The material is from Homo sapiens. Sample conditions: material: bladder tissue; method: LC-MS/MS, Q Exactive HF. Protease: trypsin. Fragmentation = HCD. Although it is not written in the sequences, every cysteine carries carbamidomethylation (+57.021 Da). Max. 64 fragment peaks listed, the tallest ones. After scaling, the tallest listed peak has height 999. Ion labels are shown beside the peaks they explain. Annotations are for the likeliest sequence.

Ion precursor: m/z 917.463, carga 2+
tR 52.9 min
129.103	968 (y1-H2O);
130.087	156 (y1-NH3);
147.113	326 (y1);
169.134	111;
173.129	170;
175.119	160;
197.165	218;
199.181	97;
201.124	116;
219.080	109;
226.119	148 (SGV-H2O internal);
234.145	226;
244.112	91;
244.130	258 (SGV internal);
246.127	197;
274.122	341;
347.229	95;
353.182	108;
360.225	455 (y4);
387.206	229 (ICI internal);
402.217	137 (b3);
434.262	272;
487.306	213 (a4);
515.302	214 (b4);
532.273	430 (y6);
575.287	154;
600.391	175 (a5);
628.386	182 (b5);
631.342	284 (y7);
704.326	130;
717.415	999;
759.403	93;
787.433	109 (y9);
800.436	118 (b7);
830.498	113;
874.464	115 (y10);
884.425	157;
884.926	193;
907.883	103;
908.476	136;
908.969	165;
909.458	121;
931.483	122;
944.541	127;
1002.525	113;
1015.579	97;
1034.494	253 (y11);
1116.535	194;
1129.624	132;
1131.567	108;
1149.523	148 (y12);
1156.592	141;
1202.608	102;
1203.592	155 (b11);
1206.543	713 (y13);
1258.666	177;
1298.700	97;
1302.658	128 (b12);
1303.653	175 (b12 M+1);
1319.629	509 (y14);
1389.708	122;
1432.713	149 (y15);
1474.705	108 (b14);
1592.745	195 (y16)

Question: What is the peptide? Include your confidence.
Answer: KICILGDCSGVVGDGGVK, 99%